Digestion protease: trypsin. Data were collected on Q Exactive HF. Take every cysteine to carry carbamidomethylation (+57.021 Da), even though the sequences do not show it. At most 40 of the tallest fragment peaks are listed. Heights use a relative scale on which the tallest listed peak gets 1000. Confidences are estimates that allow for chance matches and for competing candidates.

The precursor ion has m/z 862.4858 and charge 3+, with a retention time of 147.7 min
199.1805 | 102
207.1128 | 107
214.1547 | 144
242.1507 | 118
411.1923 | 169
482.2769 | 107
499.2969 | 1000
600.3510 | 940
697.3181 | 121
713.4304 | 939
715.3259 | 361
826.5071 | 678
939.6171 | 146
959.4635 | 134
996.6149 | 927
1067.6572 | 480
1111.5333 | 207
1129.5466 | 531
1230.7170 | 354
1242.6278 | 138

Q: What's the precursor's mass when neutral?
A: The calculation (m/z − 1.00728) × 3 returns 2584.436 Da.

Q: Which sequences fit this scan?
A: QLDAEGTPFIGLLYAGLILTPAGVR
Confidence: 0.99

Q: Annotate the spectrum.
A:
499.2969: y5
600.3510: y6
713.4304: y7
996.6149: y10
826.5071: y8
1129.5466: b11
1067.6572: y11
715.3259: b7
1230.7170: y12
1111.5333: b11-H2O
411.1923: b4-NH3
939.6171: y9
214.1547: a2
1242.6278: b12
959.4635: b9
697.3181: b7-H2O
242.1507: b2
482.2769: y5-NH3

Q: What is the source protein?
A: Phosphoribosylamine--glycine ligase (purD, A0AAJ5VC76, Microbacterium maritypicum), residues 255 to 279.